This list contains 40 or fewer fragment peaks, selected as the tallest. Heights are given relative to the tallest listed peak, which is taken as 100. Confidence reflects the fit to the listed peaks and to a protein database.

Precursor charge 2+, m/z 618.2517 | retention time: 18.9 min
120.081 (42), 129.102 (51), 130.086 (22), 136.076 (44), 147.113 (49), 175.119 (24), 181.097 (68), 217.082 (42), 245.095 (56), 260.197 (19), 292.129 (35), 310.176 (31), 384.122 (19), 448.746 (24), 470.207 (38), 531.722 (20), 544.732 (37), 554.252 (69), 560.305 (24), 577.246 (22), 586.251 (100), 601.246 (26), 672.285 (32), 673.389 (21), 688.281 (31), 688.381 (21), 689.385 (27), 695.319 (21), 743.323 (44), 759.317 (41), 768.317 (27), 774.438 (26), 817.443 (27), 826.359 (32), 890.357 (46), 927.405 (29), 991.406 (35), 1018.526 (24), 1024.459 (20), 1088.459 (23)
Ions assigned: 147.113: y1 +K; 310.176: y2 +Y; 470.207: y3 +C(+57.02); 601.246: y4 +M; 672.285: y5 +A; 743.323: y6 +A; 890.357: y7 +M(+15.99); 991.406: y8 +T; 1088.459: y9 +P; 544.732: y9²⁺; 245.095: b2 +M(+15.99)P; 129.102: y1-H2O; 130.086: y1-NH3; 826.359: y7-CH4SO; 927.405: y8-CH4SO; 1024.459: y9-CH4SO; 181.097: b2-CH4SO; 586.251: prec-CH4SO²⁺; 136.076: immonium Y
Sequence: M(+15.99)PTM(+15.99)AAMC(+57.02)YK
Probability: 0.90
Lower-ranked matches: M(+15.99)PTMAAM(+15.99)C(+57.02)YK, 0.10
Too few site-determining ions to place the modification firmly.
Error: +2.7 ppm; Share of listed intensity explained: 56%; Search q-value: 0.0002; Observed mass: 1234.489 Da; Order not shown by the fragments: none

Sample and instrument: The enzyme used for digestion was trypsin. Fragmentation was carried out by HCD, with Orbitrap Exploris 480 as the instrument.